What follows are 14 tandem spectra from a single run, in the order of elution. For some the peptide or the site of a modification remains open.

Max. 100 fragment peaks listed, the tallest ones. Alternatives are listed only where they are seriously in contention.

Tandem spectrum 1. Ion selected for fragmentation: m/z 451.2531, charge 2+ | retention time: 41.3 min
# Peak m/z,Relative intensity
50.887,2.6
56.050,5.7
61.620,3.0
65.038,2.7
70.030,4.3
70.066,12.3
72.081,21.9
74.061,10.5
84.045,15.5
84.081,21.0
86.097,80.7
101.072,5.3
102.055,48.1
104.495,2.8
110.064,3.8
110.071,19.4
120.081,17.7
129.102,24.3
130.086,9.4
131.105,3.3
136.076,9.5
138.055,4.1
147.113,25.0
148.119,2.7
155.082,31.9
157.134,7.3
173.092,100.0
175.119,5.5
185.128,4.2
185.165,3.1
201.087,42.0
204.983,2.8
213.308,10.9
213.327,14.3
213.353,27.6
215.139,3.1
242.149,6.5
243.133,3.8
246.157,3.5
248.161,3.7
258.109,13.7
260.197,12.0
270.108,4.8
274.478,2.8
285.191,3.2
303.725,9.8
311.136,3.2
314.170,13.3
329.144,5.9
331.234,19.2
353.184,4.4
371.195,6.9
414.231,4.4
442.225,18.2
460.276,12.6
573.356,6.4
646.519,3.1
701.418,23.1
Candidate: AEGAIEALK, 99%
Annotated peaks: 173.092 -> a2, 86.097 -> imm L/I, 102.055 -> imm E, 201.087 -> b2, 147.113 -> y1, 129.102 -> y1-H2O, 701.418 -> y7, 84.081 -> imm K-NH3, 331.234 -> y3, 442.225 -> b5, 84.045 -> imm E-H2O, 258.109 -> b3, 314.170 -> internal-AIE, 460.276 -> y4, 260.197 -> y2, 130.086 -> y1-NH3, 157.134 -> internal-AI-CO, 371.195 -> internal-EGAI, 242.149 -> internal-GAI, 573.356 -> y5, 329.144 -> b4, 414.231 -> a5, 185.128 -> internal-AI, 243.133 -> internal-IE, 311.136 -> b4-H2O, 215.139 -> internal-IE-CO

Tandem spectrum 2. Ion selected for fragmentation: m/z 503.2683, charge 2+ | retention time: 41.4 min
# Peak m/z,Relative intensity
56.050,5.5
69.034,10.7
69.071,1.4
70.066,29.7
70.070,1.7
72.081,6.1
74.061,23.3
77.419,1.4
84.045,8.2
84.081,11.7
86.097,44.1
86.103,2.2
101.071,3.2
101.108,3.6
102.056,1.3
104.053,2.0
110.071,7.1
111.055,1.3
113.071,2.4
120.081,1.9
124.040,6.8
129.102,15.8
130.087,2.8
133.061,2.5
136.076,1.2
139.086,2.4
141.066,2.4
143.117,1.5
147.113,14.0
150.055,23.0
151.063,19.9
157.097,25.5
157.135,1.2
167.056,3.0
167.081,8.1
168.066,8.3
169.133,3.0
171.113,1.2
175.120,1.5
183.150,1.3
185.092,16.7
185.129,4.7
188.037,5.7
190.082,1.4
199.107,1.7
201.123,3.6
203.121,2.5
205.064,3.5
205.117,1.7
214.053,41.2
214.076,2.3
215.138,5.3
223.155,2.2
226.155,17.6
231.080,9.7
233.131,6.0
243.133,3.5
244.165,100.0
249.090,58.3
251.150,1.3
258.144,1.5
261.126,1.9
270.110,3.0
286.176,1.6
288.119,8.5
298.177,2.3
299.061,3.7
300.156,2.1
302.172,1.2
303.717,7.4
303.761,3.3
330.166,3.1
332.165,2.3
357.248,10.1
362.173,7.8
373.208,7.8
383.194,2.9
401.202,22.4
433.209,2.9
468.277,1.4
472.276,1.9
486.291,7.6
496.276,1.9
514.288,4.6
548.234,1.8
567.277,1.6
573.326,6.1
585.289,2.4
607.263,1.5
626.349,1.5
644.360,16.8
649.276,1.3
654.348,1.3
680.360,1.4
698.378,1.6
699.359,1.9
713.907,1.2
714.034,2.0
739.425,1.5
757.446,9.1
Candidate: TM[+15.9949]IATDIPK, 99%
Annotated peaks: 244.165 -> y2, 249.090 -> b2, 86.097 -> imm L/I, 70.066 -> imm P, 74.061 -> a1, 401.202 -> internal-IATD, 226.155 -> y2-H2O, 644.360 -> y6, 185.092 -> b2-CH4SO, 129.102 -> y1-H2O, 147.113 -> y1, 84.081 -> imm K-NH3, 357.248 -> y3, 231.080 -> b2-H2O, 757.446 -> y7, 288.119 -> internal-ATD, 362.173 -> b3, 573.326 -> y5, 233.131 -> internal-M[+15.9949]I-CO, 185.129 -> internal-IA, 101.108 -> imm K, 330.166 -> internal-TDI, 270.110 -> internal-ATD-H2O, 433.209 -> b4, 130.087 -> y1-NH3, 585.289 -> b6-CH4SO, 332.165 -> internal-M[+15.9949]IA, 298.177 -> b3-CH4SO, 104.053 -> imm M, 472.276 -> y4, 261.126 -> internal-M[+15.9949]I, 286.176 -> internal-IAT, 739.425 -> y7-H2O, 626.349 -> y6-H2O, 157.135 -> internal-IA-CO

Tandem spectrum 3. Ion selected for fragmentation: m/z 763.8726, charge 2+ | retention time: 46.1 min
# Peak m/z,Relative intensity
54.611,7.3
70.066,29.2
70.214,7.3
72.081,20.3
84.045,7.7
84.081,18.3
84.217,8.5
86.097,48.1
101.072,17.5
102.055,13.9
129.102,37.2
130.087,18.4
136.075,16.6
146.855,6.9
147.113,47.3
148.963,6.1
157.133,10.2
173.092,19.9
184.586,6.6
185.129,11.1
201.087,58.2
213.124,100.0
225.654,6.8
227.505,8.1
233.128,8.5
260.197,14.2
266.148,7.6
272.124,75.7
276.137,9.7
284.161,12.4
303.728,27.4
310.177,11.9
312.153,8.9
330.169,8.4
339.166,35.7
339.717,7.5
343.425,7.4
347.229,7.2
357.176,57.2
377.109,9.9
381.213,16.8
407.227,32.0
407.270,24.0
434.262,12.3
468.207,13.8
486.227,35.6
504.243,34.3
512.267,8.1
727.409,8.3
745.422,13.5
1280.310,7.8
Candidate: AEALETFKDDPYK, 90%
Annotated peaks: 272.124 -> b3, 201.087 -> b2, 86.097 -> imm L/I, 147.113 -> y1, 129.102 -> y1-H2O, 504.243 -> y4-H2O, 407.227 -> y3, 70.066 -> imm P, 173.092 -> a2, 130.087 -> y1-NH3, 84.081 -> imm K-NH3, 136.075 -> imm Y, 102.055 -> imm E, 310.177 -> y2, 84.045 -> imm E-H2O

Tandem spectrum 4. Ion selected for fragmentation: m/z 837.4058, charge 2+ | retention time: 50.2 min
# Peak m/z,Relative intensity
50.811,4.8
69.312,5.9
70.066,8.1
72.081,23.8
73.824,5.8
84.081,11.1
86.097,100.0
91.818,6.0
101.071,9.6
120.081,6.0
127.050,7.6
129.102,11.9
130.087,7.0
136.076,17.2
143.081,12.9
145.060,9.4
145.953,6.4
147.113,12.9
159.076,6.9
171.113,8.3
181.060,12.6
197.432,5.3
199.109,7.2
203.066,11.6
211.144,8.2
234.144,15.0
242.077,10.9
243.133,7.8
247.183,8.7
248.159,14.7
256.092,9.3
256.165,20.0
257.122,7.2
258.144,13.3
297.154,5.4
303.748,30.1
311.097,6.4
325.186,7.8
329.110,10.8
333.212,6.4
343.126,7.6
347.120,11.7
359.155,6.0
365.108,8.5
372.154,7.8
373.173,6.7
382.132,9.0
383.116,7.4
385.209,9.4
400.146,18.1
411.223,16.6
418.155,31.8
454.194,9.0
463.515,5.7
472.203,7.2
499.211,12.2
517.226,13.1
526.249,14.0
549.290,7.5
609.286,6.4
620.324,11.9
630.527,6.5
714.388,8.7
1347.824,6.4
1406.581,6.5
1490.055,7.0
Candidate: GSDSAVVYQQLDYTK, 99%
Annotated peaks: 86.097 -> imm L/I, 418.155 -> b5, 72.081 -> imm V, 400.146 -> b5-H2O, 136.076 -> imm Y, 411.223 -> y3, 248.159 -> y2, 526.249 -> y4, 258.144 -> internal-SAV, 517.226 -> b6, 147.113 -> y1, 499.211 -> b6-H2O, 129.102 -> y1-H2O, 347.120 -> b4, 203.066 -> internal-SD, 84.081 -> imm K-NH3, 242.077 -> b3-H2O, 329.110 -> b4-H2O, 101.071 -> imm Q, 145.060 -> b2, 171.113 -> internal-AV, 127.050 -> b2-H2O, 257.122 -> internal-QQ, 130.087 -> y1-NH3, 159.076 -> internal-SA, 373.173 -> internal-DSAV

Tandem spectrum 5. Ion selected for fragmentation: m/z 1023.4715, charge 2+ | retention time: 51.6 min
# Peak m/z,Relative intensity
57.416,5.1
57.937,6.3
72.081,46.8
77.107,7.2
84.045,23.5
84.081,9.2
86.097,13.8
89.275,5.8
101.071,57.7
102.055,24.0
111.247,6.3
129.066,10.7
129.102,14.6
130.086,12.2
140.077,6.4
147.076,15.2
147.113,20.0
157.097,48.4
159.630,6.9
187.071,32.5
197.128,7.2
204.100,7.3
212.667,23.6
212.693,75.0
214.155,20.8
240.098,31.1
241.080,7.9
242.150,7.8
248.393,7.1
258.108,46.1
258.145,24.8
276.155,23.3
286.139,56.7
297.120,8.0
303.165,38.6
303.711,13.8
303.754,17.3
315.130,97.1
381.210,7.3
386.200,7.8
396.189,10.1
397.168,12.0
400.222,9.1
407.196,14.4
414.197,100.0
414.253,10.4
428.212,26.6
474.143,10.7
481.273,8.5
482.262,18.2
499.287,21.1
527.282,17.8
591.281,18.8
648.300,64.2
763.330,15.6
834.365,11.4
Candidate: VGEQIDDDQVLADGPSMEK, 99%
Annotated peaks: 414.197 -> b4, 315.130 -> internal-GEQ, 648.300 -> y6, 101.071 -> imm Q, 286.139 -> b3, 157.097 -> b2, 72.081 -> imm V, 258.108 -> internal-EQ, 187.071 -> internal-GE, 240.098 -> internal-EQ-H2O, 428.212 -> internal-GEQI, 258.145 -> a3, 102.055 -> imm E, 84.045 -> imm E-H2O, 276.155 -> y2, 499.287 -> a5, 214.155 -> internal-QI-CO, 147.113 -> y1, 591.281 -> y5, 527.282 -> b5, 763.330 -> y7, 129.102 -> a2, 407.196 -> y3, 86.097 -> imm L/I, 130.086 -> y1-NH3, 397.168 -> b4-NH3, 834.365 -> y8, 474.143 -> internal-DDDQ, 396.189 -> b4-H2O, 84.081 -> imm K-NH3, 297.120 -> internal-GEQ-H2O, 242.150 -> internal-QI

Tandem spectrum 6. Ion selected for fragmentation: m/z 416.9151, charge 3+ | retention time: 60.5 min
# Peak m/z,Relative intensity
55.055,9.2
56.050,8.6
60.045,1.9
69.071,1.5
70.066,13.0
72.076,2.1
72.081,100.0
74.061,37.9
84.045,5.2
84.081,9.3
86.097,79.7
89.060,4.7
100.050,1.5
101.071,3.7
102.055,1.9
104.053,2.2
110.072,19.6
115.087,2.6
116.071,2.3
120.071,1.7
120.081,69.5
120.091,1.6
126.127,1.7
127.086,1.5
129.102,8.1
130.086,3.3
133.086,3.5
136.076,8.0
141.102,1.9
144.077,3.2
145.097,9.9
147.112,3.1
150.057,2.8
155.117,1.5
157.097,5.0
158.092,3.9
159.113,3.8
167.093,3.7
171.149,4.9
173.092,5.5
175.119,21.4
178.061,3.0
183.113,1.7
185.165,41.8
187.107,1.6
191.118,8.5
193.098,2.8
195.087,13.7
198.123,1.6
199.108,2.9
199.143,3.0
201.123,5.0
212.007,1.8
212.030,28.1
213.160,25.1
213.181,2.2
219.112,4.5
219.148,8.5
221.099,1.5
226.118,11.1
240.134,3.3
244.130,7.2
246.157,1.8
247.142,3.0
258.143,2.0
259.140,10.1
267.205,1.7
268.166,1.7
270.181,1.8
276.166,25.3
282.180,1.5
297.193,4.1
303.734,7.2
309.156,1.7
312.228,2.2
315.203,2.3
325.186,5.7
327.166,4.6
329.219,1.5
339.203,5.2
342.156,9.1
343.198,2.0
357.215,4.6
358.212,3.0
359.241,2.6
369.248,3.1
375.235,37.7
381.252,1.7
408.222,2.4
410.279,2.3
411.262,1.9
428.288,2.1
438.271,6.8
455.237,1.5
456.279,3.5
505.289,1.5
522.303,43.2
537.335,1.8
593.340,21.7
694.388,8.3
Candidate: LVVGSVTAFVTR, 99%
Annotated peaks: 72.081 -> imm V, 86.097 -> imm L/I, 120.081 -> imm F, 522.303 -> y4, 185.165 -> a2, 74.061 -> imm T, 375.235 -> y3, 276.166 -> y2, 213.160 -> b2, 593.340 -> y5, 175.119 -> y1, 226.118 -> internal-VGS-H2O, 259.140 -> y2-NH3, 145.097 -> internal-TA-CO, 191.118 -> internal-AF-CO, 219.148 -> internal-FV-CO, 694.388 -> y6, 129.102 -> internal-VG-CO, 244.130 -> internal-VGS, 438.271 -> b5-H2O, 173.092 -> internal-TA, 201.123 -> internal-VT, 157.097 -> internal-VG, 171.149 -> internal-VV-CO, 219.112 -> internal-AF, 158.092 -> y1-NH3, 159.113 -> internal-SV-CO, 456.279 -> b5, 369.248 -> b4, 199.143 -> internal-VV, 247.142 -> internal-FV, 358.212 -> y3-NH3, 312.228 -> b3, 428.288 -> a5, 343.198 -> internal-VVGS, 60.045 -> imm S, 537.335 -> b6-H2O, 183.113 -> internal-VT-H2O, 187.107 -> internal-SV

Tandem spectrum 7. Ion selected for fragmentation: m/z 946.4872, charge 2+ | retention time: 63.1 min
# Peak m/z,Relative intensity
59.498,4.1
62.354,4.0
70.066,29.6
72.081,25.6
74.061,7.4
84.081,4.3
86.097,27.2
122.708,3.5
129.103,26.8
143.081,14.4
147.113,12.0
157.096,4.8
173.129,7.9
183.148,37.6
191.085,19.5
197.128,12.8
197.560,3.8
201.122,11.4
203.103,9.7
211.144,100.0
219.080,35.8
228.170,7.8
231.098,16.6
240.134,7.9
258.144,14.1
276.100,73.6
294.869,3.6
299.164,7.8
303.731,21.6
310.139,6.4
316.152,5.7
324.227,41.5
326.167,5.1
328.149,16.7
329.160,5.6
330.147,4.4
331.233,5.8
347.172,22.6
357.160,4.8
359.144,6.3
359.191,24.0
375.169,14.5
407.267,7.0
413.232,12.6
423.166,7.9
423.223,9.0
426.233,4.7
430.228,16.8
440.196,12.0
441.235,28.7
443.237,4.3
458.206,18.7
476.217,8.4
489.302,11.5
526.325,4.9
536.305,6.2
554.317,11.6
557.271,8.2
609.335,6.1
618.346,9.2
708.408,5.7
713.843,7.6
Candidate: SMGVTVDGVDLTVEGTAIK, 90%
Annotated peaks: 276.100 -> b3, 219.080 -> b2, 86.097 -> imm L/I, 129.103 -> y1-H2O, 72.081 -> imm V, 347.172 -> a4, 191.085 -> a2, 458.206 -> b5-H2O, 375.169 -> b4, 258.144 -> internal-GVT, 147.113 -> y1, 489.302 -> y5, 618.346 -> y6, 476.217 -> b5, 557.271 -> b6-H2O, 240.134 -> internal-GVT-H2O, 74.061 -> imm T, 331.233 -> y3, 316.152 -> internal-TVD, 357.160 -> b4-H2O, 84.081 -> imm K-NH3
Probably co-isolated: TEPLLPVNQAVVSIAPDK (2+), giving 231.098 -> b2, 328.149 -> b3, 359.191 -> y3, 430.228 -> y4, 441.235 -> b4, 554.317 -> b5

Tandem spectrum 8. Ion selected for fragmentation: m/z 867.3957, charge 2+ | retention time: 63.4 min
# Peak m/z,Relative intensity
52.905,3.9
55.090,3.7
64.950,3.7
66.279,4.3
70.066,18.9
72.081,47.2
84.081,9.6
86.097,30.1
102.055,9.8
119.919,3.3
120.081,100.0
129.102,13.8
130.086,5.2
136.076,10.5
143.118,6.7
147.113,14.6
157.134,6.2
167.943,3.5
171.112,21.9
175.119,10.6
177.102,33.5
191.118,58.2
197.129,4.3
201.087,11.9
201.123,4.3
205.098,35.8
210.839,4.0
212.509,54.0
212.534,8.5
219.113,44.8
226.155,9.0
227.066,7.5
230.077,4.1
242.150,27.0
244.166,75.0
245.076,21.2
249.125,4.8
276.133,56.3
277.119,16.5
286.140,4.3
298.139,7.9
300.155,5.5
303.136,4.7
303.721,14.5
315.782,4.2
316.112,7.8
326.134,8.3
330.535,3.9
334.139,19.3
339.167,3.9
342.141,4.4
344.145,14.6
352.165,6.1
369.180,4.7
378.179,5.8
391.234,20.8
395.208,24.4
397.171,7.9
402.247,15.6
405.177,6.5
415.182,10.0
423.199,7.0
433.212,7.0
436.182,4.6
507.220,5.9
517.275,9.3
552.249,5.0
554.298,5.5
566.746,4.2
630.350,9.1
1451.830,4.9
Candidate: AFGFEVNADNDYFPK, 99%
Annotated peaks: 120.081 -> imm F, 244.166 -> y2, 191.118 -> a2, 276.133 -> b3, 72.081 -> imm V, 219.113 -> b2, 205.098 -> internal-FG, 177.102 -> internal-FG-CO, 395.208 -> a4, 391.234 -> y3, 334.139 -> internal-GFE, 70.066 -> imm P, 277.119 -> internal-FE, 147.113 -> y1, 129.102 -> y1-H2O, 136.076 -> imm Y, 102.055 -> imm E, 84.081 -> imm K-NH3, 226.155 -> y2-H2O, 433.212 -> internal-GFEV, 423.199 -> b4, 352.165 -> internal-FGF, 554.298 -> y4, 130.086 -> y1-NH3, 552.249 -> b5, 249.125 -> internal-FE-CO, 230.077 -> internal-DN
Probably co-isolated: EDVAEDAVFQIDGGLR (2+), giving 175.119 -> y1, 245.076 -> b2, 344.145 -> b3, 402.247 -> y4, 415.182 -> b4, 517.275 -> y5

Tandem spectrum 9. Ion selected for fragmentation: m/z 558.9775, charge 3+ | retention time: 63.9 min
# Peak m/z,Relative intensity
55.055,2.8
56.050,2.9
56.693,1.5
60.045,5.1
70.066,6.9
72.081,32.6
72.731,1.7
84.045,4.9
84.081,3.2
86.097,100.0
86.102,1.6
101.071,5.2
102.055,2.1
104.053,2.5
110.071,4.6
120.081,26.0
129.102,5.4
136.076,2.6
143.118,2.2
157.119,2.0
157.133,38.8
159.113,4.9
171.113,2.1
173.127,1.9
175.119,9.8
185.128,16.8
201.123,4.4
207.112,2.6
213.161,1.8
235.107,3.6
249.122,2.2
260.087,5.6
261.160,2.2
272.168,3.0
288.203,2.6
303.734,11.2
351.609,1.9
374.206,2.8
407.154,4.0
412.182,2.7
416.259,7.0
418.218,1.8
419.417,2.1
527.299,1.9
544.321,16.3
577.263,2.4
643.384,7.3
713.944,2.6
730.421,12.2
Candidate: ALFSGDVAALSVQQIR, 90%
Annotated peaks: 86.097 -> imm L/I, 157.133 -> a2, 72.081 -> imm V, 120.081 -> imm F, 185.128 -> b2, 544.321 -> y4, 730.421 -> y6, 175.119 -> y1, 643.384 -> y5, 416.259 -> y3, 260.087 -> internal-SGD, 101.071 -> imm Q, 60.045 -> imm S, 84.045 -> imm Q-NH3, 201.123 -> internal-LS, 407.154 -> internal-FSGD, 235.107 -> internal-FS, 207.112 -> internal-FS-CO, 288.203 -> y2, 143.118 -> internal-VA-CO, 261.160 -> internal-LF, 171.113 -> internal-VA, 527.299 -> y4-NH3, 173.127 -> internal-LS-CO

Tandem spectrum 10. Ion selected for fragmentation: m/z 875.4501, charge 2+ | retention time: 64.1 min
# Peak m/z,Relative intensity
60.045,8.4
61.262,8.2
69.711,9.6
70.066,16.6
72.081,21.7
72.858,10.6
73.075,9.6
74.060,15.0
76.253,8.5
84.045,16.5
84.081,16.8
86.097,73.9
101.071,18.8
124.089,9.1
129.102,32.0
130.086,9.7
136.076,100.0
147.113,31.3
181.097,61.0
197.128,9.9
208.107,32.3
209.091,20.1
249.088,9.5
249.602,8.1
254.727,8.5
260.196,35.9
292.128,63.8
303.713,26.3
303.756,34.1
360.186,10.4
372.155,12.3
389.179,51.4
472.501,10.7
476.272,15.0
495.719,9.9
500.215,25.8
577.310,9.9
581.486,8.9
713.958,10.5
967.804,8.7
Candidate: QPYQIDVTDLTSELK, 90%
Annotated peaks: 136.076 -> imm Y, 86.097 -> imm L/I, 292.128 -> internal-YQ, 389.179 -> b3, 260.196 -> y2, 208.107 -> b2-H2O, 129.102 -> y1-H2O, 147.113 -> y1, 500.215 -> b4-NH3, 72.081 -> imm V, 209.091 -> b2-NH3, 101.071 -> a1, 84.081 -> imm K-NH3, 70.066 -> imm P, 84.045 -> imm E-H2O, 74.060 -> imm T, 476.272 -> y4, 372.155 -> b3-NH3, 577.310 -> y5, 130.086 -> y1-NH3, 60.045 -> imm S

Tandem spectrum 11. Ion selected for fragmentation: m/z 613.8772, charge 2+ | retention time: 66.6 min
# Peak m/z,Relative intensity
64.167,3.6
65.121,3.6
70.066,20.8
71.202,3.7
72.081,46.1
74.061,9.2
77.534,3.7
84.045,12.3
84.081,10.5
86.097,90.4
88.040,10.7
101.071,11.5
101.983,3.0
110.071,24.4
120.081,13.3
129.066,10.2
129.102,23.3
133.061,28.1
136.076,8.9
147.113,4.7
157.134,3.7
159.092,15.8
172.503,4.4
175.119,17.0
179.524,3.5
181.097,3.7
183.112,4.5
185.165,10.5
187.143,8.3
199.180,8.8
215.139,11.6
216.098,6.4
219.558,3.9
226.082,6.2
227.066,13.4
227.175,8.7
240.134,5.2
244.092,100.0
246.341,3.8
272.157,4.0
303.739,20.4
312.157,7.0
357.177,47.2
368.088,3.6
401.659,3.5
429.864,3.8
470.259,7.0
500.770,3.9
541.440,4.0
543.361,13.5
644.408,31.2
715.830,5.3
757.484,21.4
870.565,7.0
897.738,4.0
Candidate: DQLLITGLVVR, 99%
Annotated peaks: 244.092 -> b2, 86.097 -> imm L/I, 357.177 -> b3, 72.081 -> imm V, 644.408 -> y6, 757.484 -> y7, 175.119 -> y1, 543.361 -> y5, 227.066 -> b2-NH3, 84.045 -> imm Q-NH3, 215.139 -> internal-IT, 101.071 -> imm Q, 88.040 -> a1, 74.061 -> imm T, 199.180 -> internal-LL-CO, 227.175 -> internal-LL, 187.143 -> internal-IT-CO, 470.259 -> b4, 216.098 -> a2, 226.082 -> b2-H2O

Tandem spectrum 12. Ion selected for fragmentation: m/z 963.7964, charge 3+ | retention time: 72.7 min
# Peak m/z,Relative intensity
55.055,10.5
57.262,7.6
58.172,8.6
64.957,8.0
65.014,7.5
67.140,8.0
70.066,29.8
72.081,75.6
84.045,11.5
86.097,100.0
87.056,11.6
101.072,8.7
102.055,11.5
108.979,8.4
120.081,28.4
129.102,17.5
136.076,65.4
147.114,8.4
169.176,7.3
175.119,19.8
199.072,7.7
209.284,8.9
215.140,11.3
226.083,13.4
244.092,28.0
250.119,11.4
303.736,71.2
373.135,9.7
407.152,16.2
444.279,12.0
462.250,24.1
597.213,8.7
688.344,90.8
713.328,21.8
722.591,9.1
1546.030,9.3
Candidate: DQEVAHQDLVENYLTDFALPEGMVR, 60%
Annotated peaks: 86.097 -> imm L/I, 688.344 -> y6, 72.081 -> imm V, 136.076 -> imm Y, 70.066 -> imm P, 120.081 -> imm F, 244.092 -> b2, 462.250 -> y4, 175.119 -> y1, 226.083 -> b2-H2O, 87.056 -> imm N, 102.055 -> imm E, 84.045 -> imm E-H2O, 215.140 -> internal-LT, 373.135 -> b3, 101.072 -> imm Q

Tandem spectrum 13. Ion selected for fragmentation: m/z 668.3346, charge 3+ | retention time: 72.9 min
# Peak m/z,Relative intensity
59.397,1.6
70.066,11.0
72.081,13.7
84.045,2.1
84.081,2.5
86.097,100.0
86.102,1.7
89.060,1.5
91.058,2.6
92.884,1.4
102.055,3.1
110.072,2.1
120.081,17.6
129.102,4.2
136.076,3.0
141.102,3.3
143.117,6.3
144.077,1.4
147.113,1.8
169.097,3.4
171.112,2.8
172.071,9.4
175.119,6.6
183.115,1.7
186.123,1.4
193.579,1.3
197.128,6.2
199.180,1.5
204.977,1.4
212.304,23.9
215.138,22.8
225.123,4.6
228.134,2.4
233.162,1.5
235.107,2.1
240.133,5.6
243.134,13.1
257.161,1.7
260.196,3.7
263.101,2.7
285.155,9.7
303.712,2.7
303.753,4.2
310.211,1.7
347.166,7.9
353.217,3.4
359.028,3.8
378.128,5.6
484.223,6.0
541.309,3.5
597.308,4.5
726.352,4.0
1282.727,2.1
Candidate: ELINGIFDDFIELHGDR, 90%
Annotated peaks: 86.097 -> imm L/I, 215.138 -> a2, 120.081 -> imm F, 243.134 -> b2, 285.155 -> internal-ING, 172.071 -> internal-NG, 347.166 -> y3, 175.119 -> y1, 143.117 -> internal-GI-CO, 484.223 -> y4, 378.128 -> internal-FDD, 225.123 -> b2-H2O, 597.308 -> y5, 726.352 -> y6, 102.055 -> a1, 171.112 -> internal-GI, 263.101 -> internal-FD, 228.134 -> internal-IN, 110.072 -> imm H, 84.045 -> imm E-H2O, 235.107 -> internal-FD-CO, 144.077 -> internal-NG-CO

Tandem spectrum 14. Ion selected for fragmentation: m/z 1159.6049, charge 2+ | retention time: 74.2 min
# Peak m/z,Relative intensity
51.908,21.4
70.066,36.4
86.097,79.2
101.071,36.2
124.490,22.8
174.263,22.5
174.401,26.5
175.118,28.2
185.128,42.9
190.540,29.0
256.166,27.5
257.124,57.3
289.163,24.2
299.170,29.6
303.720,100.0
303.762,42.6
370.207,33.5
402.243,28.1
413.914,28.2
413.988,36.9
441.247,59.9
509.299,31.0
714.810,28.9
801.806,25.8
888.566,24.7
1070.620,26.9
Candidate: ALAGQLGQALGLSYEELSDLNR, 90%
Annotated peaks: 86.097 -> imm L/I, 441.247 -> b5, 257.124 -> internal-AGQ, 185.128 -> b2, 101.071 -> imm Q, 370.207 -> internal-LAGQ, 299.170 -> internal-GQL, 175.118 -> y1, 402.243 -> y3, 256.166 -> b3, 289.163 -> y2

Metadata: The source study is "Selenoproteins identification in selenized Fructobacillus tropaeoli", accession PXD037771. Derived from Fructobacillus tropaeoli. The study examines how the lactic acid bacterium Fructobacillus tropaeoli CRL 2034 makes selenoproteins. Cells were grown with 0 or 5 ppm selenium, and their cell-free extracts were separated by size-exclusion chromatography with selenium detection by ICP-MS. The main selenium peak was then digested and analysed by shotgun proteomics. The peptides come from proteins digested with trypsin. The spectra come from Q Exactive HF, and fragmentation was by HCD.